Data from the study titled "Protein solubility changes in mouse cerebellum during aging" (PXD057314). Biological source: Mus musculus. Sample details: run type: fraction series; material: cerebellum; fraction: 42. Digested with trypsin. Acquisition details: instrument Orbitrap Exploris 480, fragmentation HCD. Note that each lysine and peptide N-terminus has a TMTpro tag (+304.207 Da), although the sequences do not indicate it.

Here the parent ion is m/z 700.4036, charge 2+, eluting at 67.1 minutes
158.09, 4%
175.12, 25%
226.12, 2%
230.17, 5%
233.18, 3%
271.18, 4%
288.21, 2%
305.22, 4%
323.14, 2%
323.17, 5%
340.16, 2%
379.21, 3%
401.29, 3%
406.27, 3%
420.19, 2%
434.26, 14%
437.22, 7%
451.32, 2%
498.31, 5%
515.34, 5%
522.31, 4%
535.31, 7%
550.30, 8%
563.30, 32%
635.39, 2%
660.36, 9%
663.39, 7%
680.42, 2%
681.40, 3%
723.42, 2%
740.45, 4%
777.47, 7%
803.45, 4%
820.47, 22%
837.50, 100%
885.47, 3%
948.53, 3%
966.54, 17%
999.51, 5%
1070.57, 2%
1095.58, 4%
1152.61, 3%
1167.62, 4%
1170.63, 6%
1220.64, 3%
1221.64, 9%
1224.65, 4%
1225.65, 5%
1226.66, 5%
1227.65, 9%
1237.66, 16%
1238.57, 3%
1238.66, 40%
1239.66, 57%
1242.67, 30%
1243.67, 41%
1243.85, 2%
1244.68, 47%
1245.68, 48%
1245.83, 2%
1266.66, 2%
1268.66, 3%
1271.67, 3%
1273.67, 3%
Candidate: EEPPQNLLR
Estimated confidence: 99%
Other contenders: n/a
Calculated monoisotopic mass: 1398.7792 Da
Precursor mass error: +9.6 ppm
Intensity explained: 44%
Protein: Protein-L-isoaspartate O-methyltransferase domain-containing protein 1 (Pcmtd1, P59913)
Taxon: Mus musculus
Precursor neutral mass: 1398.793 Da
Order not fixed by the main ion series: P4-Q5
Peaks accounted for: 158.09 is y1-NH3; 175.12 is y1; 226.12 is int PQ; 271.18 is y2-NH3; 288.21 is y2; 305.22 is intact tag; 323.17 is int PPQ; 340.16 is int PQN; 401.29 is y3; 406.27 is a1; 434.26 is b1; 437.22 is int PPQN; 498.31 is y4-NH3; 515.34 is y4; 535.31 is a2; 550.30 is int PPQNL; 563.30 is b2; 660.36 is b3; 663.39 is int PPQNLL; 723.42 is y6-NH3; 740.45 is y6; 820.47 is y7-NH3; 837.50 is y7; 885.47 is b5; 948.53 is y8-H2O; 966.54 is y8; 999.51 is b6